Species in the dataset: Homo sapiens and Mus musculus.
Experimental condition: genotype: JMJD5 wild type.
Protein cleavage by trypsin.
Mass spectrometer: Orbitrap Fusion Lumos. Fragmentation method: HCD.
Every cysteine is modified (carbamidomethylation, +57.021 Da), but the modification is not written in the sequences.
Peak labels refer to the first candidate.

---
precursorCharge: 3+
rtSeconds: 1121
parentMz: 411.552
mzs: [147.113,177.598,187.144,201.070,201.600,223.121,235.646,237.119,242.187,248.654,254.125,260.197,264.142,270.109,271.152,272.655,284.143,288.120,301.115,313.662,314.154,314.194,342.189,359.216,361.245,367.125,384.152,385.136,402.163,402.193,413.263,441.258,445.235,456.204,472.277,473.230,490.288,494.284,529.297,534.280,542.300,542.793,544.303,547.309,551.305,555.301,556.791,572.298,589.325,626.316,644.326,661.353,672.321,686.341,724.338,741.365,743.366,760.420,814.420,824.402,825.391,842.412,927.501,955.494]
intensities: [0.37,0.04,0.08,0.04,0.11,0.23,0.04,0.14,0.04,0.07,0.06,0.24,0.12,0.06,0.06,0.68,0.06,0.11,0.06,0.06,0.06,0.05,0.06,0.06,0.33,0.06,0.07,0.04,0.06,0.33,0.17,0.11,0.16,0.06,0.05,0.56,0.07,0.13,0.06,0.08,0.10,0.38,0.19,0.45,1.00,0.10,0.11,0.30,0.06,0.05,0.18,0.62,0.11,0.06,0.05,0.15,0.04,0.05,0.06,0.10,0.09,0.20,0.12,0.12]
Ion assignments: {"147.11": "y1+ +K", "260.20": "y2+ +L", "361.25": "y3+ +T", "490.29": "y4+ +E", "547.31": "y5+ +G", "661.35": "y6+ +N", "760.42": "y7+ +V", "494.28": "y9++ +RA", "551.31": "y10++ +N", "402.19": "b3+ +MNR", "201.60": "b3++", "473.23": "b4+ +A", "237.12": "b4++", "572.30": "b5+ +V", "686.34": "b6+ +N", "743.37": "b7+ +G", "242.19": "y2-H2O+", "472.28": "y4-H2O+", "529.30": "y5-H2O+", "644.33": "y6-NH3+", "542.30": "y10-H2O++", "542.79": "y10-NH3++", "456.20": "b4-NH3+", "445.24": "a4+", "544.30": "a5+", "270.11": "internal GET-H2O", "271.15": "internal NR", "288.12": "internal GET", "301.12": "internal NGE", "342.19": "internal NRA", "402.16": "internal NGET", "441.26": "internal NRAV"}
Suggested sequence: MNRAVNGETLK
Estimated probability: 0.99
Molecular formula: C50H89N17O17S
Calculated mass: 1231.6343 Da
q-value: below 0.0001
Source protein: Centrosomal protein of 170 kDa (CEP170, Q5SW79)
Organism: Homo sapiens
Observed mass: 1231.634 Da
Residues whose order the peaks leave open: none